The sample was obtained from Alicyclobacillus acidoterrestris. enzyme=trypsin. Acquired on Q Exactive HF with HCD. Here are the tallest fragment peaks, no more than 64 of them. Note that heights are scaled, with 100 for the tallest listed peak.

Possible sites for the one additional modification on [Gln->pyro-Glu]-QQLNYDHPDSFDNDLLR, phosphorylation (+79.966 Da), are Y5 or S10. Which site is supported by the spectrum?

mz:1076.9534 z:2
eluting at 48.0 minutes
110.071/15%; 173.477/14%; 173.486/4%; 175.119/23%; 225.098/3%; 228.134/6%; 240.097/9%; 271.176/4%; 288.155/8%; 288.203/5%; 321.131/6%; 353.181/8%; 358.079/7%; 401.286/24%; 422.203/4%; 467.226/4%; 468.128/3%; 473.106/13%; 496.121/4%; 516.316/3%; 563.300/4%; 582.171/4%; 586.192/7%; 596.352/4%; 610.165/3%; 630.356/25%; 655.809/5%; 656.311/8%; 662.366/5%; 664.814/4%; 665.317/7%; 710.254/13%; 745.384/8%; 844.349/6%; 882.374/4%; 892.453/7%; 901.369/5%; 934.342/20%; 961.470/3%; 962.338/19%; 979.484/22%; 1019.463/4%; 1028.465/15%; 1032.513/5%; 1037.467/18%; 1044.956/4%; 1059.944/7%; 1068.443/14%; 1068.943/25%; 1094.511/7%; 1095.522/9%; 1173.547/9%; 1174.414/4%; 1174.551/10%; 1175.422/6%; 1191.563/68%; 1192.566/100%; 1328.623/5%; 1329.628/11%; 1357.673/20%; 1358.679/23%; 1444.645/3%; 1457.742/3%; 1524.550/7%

When tested against b7 at 962.338, y8 at 979.484 and y10 at 1191.563, the placement at Y5 holds and the placement at S10 does not. Position of the modification: Y5. Written out: [Gln->pyro-Glu]-QQLNY[Phospho]DHPDSFDNDLLR.

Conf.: 0.99
Ion assignments: 110.071 (immonium H) | 175.119 (y1) | 228.134 (int(LN)) | 240.097 (b2) | 271.176 (y2-NH3) | 288.203 (y2) | 353.181 (b3) | 358.079 (int(NY[Phospho])) | 401.286 (y3) | 467.226 (b4) | 473.106 (int(NY[Phospho]D)) | 496.121 (int(Y[Phospho]DH)) | 516.316 (y4) | 586.192 (int(LNY[Phospho]D)) | 610.165 (int(NY[Phospho]DH)) | 630.356 (y5) | 655.809 (y11-H2O++) | 656.311 (y11-H2O++ iso1) | 664.814 (y11++) | 710.254 (b5) | 745.384 (y6) | 892.453 (y7) | 934.342 (a7) | 961.470 (y8-H2O) | 962.338 (b7) | 979.484 (y8) | 1068.443 (parent-NH3++) | 1068.943 (parent-NH3++ iso1) | 1094.511 (y9) | 1095.522 (y9 iso1) | 1173.547 (y10-H2O) | 1174.414 (b9) | 1174.551 (y10-H2O iso1) | 1175.422 (b9 iso1) | 1191.563 (y10) | 1192.566 (y10 iso1) | 1328.623 (y11)